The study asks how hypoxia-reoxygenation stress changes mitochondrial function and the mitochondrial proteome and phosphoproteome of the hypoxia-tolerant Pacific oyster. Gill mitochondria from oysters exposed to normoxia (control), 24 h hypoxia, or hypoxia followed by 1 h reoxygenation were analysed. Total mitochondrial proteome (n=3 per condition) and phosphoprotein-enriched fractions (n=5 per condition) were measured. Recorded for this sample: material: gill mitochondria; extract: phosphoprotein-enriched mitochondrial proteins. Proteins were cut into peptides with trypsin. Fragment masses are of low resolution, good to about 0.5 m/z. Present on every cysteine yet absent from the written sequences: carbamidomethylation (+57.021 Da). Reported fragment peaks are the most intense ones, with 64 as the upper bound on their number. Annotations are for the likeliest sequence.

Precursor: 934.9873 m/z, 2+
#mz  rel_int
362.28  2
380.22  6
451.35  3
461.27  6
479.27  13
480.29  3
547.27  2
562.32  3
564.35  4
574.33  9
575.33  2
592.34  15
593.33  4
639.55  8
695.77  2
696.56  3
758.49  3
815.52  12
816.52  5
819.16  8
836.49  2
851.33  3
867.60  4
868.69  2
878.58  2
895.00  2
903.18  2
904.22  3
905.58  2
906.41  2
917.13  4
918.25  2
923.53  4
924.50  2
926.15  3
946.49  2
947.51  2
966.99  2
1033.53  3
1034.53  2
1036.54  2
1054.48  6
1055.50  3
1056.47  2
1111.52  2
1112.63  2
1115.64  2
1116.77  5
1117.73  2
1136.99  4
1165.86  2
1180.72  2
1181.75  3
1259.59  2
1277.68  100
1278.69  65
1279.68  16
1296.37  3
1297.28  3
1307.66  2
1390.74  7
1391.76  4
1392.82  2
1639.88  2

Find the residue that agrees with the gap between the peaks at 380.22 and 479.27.
For a gap of 99.05, the match is valine (V), with residue mass 99.07.

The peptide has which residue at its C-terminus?
K (lysine).

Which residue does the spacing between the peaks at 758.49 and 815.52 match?
With a residue mass of 57.02, glycine (G) matches the gap of 57.03.

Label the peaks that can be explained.
362.28 -> b3-H2O, 380.22 -> b3, 451.35 -> a4, 461.27 -> b4-H2O, 479.27 -> b4, 480.29 -> b4 M+1, 562.32 -> y6, 564.35 -> a5, 574.33 -> b5-H2O, 592.34 -> b5, 593.33 -> b5 M+1, 639.55 -> y13^2, 758.49 -> y8, 815.52 -> y9, 816.52 -> y9 M+1, 819.16 -> y16^2, 836.49 -> b7, 905.58 -> b8-H2O, 923.53 -> b8, 924.50 -> b8 M+1, 926.15 -> p-H2O^2, 946.49 -> y10, 1033.53 -> y11, 1034.53 -> y11 M+1, 1036.54 -> b9-H2O, 1054.48 -> b9, 1055.50 -> b9 M+1, 1111.52 -> b10, 1112.63 -> b10 M+1, 1259.59 -> y13-H2O, 1277.68 -> y13, 1278.69 -> y13 M+1, 1307.66 -> b12, 1390.74 -> y14, 1391.76 -> y14 M+1

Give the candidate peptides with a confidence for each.
TMFVIPFSMGPVGSALSK
Estimated confidence: 0.99

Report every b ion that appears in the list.
b3, b4, b5, b7, b8, b9, b10 and b12.